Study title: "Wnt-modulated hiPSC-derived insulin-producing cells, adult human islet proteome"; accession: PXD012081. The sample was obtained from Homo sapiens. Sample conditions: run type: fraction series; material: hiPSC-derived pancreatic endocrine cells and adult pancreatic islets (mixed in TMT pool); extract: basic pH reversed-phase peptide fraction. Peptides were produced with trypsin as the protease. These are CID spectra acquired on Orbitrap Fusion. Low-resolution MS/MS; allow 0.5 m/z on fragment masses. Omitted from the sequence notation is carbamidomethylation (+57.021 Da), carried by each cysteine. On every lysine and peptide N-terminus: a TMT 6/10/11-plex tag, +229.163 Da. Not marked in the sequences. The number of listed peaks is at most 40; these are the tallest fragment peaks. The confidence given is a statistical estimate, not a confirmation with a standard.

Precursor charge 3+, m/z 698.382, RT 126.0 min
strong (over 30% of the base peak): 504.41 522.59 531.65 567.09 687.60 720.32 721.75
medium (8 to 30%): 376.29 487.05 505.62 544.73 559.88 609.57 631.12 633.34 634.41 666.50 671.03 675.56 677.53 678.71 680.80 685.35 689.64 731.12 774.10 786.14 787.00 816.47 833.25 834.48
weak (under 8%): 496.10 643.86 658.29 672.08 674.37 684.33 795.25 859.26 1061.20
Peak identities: 687.60 (b11^2+), 567.09 (b9^2+), 720.32 (y4), 522.59 (b8-H2O^2+), 531.65 (b8^2+), 721.75 (b12-H2O^2+), 504.41 (y2), 731.12 (b12^2+), 631.12 (b10^2+), 376.29 (y1), 816.47 (y5-NH3), 633.34 (y3), 833.25 (y5), 634.41 (y3 isotope), 859.26 (b14^2+), 496.10 (b7^2+), 658.29 (b4-NH3), 795.25 (b13^2+)
Potential peptides:
1. SWTAVDTAAQISEQK	0.99
Modified residues: only the fixed ones | Theoretical neutral mass: 2092.1206 Da | Bond coverage: 8 of 14 | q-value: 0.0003 | Protein: HLA class I histocompatibility antigen, alpha chain E (HLA-E, P13747) | Residues: 153-167 | Measured neutral mass: 2092.124 Da | Stretches of unproven order: S1-T7